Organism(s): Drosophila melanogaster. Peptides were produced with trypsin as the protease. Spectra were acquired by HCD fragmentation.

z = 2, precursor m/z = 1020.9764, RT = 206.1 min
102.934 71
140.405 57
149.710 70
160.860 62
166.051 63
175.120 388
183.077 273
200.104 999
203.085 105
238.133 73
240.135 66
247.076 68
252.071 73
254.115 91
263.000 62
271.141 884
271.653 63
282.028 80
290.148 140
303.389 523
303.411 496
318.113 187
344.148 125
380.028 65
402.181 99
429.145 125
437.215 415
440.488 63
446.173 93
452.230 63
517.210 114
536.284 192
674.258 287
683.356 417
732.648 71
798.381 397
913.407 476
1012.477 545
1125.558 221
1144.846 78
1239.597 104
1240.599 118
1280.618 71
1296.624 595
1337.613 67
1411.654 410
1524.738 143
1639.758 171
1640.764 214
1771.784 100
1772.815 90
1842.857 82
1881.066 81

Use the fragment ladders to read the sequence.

The precursor appears at m/z 1020.9764 with charge 2+; its neutral mass is 2039.938 Da.

y series from the C-terminal end, starting value H2O + H+ (19.018):
y1 175.120: +156.102 = R
y2 290.148: +115.028 = D
y3 437.215: +147.067 = F
y4 536.284: +99.069 = V
y5 683.356: +147.072 = F
y6 798.381: +115.025 = D
y7 913.407: +115.026 = D
y8 1012.477: +99.070 = V
y9 1125.558: +113.081 = L/I
y10 1239.597: +114.039 = N
y11 1296.624: +57.027 = G
y12 1411.654: +115.030 = D
y13 1524.738: +113.084 = L/I
y14 1639.758: +115.020 = D
Between the last y ion and the whole peptide (MH+): 401.19 = residues left unassigned

b ladder as read from the N-terminus, with a proton (1.007) as the base:
b2 200.104: +199.097 = a mass that would fit A + Q
b3 271.141: +71.037 = A
b4 402.181: +131.040 = M
b5 517.210: +115.029 = D

These steps get as far as [gap 199.097]AMDLDGNLVDDFVFDR, leaving the gaps open. Read L as L or I.

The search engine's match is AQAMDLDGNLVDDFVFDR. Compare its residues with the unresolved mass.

AQ accounts for the 199.097 gap (calc. 199.096).
Its calculated mass is 2039.926 Da, and the precursor gives 2039.938.

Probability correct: 99%
Assignments: 175.120 y1; 183.077 b2-NH3; 200.104 b2; 203.085 AM internal; 247.076 MD internal; 254.115 b3-NH3; 271.141 b3; 290.148 y2; 318.113 AMD internal; 344.148 DLD internal; 402.181 b4; 437.215 y3; 446.173 QAMD internal; 517.210 b5; 536.284 y4; 683.356 y5; 798.381 y6; 913.407 y7; 1012.477 y8; 1125.558 y9; 1239.597 y10; 1240.599 y10 iso1; 1296.624 y11; 1411.654 y12; 1524.738 y13; 1639.758 y14; 1640.764 y14 iso1